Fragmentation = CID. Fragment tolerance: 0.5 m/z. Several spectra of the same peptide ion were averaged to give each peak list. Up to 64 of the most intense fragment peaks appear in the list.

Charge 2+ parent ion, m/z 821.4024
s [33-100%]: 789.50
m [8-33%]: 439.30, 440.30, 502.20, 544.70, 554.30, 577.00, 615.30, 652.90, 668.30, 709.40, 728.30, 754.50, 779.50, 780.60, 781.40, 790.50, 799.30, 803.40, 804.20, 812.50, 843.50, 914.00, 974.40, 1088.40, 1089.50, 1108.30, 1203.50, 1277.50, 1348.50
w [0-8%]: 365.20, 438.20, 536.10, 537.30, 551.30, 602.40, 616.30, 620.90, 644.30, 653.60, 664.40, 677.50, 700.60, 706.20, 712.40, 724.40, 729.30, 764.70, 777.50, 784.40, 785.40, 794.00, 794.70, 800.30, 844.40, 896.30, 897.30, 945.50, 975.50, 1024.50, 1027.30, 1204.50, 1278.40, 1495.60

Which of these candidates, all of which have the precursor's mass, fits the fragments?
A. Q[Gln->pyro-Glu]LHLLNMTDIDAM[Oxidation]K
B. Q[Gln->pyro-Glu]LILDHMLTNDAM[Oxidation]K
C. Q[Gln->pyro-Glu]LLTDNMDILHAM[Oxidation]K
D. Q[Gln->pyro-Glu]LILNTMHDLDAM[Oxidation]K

The answer is C, Q[Gln->pyro-Glu]LLTDNMDILHAM[Oxidation]K. The b and y ion matches total 5 for A, 6 for B, 21 for C and 6 for D.

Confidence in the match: 0.99
Annotated peaks:
m/z 365.20: y3
m/z 502.20: y4
m/z 615.30: y5
m/z 728.30: y6
m/z 843.50: y7
m/z 974.40: y8
m/z 1088.40: y9
m/z 544.70: y9++
m/z 1203.50: y10
m/z 602.40: y10++
m/z 652.90: y11++
m/z 709.40: y12++
m/z 439.30: b4
m/z 554.30: b5
m/z 668.30: b6
m/z 799.30: b7
m/z 1027.30: b9
m/z 1277.50: b11
m/z 1348.50: b12
m/z 1495.60: b13
m/z 896.30: b8-H2O
m/z 897.30: b8-NH3
m/z 812.50: p-H2O++
m/z 616.30: y5 iso1
m/z 729.30: y6 iso1
m/z 800.30: b7 iso1
m/z 844.40: y7 iso1
m/z 975.50: y8 iso1
m/z 1089.50: y9 iso1
m/z 1204.50: y10 iso1
m/z 1278.40: b11 iso1